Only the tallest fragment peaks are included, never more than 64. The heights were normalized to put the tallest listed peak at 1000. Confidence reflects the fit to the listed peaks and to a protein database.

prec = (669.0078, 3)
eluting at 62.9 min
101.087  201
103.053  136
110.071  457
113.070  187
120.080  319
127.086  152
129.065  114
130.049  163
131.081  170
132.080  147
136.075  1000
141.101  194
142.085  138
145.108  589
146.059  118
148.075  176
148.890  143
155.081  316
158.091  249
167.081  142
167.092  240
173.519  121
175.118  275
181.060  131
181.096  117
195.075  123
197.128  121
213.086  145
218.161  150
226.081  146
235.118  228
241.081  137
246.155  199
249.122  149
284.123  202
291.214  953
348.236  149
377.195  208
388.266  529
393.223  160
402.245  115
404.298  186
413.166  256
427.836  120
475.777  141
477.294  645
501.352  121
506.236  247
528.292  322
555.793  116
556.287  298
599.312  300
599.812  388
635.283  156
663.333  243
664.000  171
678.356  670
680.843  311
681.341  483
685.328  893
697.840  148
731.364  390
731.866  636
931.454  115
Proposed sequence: [iTRAQ4plex]-LQD[Dehydrated]EIQNMK[iTRAQ4plex]EEMAR
Confidence in the match: outside chance
Could also be: [iTRAQ4plex]-LQDE[Dehydrated]IQNMK[iTRAQ4plex]EEMAR - outside chance
The fragments leave the site open.
Marked peaks, assuming the first:
101.087  201 unknown
103.053  136 unknown
110.071  457 unknown
113.070  187 unknown
120.080  319 unknown
127.086  152 unknown
129.065  114 unknown
130.049  163 unknown
131.081  170 unknown
132.080  147 unknown
136.075  1000 unknown
141.101  194 unknown
142.085  138 unknown
145.108  589 cleaved tag
146.059  118 unknown
148.075  176 unknown
148.890  143 unknown
155.081  316 unknown
158.091  249 y1-NH3+
167.081  142 unknown
167.092  240 unknown
173.519  121 unknown
175.118  275 y1+
181.060  131 unknown
181.096  117 unknown
195.075  123 unknown
197.128  121 unknown
213.086  145 unknown
218.161  150 unknown
226.081  146 unknown
235.118  228 unknown
241.081  137 unknown
246.155  199 y2+
249.122  149 unknown
284.123  202 unknown
291.214  953 unknown
348.236  149 unknown
377.195  208 y3+
388.266  529 unknown
393.223  160 unknown
402.245  115 unknown
404.298  186 unknown
413.166  256 unknown
427.836  120 unknown
475.777  141 unknown
477.294  645 unknown
501.352  121 unknown
506.236  247 y4+
528.292  322 unknown
555.793  116 unknown
556.287  298 unknown
599.312  300 unknown
599.812  388 unknown
635.283  156 y5+
663.333  243 prec-NH3+++
664.000  171 unknown
678.356  670 unknown
680.843  311 unknown
681.341  483 unknown
685.328  893 unknown
697.840  148 unknown
731.364  390 unknown
731.866  636 unknown
931.454  115 unknown

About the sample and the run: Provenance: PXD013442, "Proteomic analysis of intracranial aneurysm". organism=Homo sapiens. Experimental condition: material: brain vessel tissue; groups in itraq mix: control and three intracranial aneurysm subgroups (pooled). Protein cleavage by trypsin. Spectra were acquired by HCD fragmentation; the instrument was LTQ Orbitrap.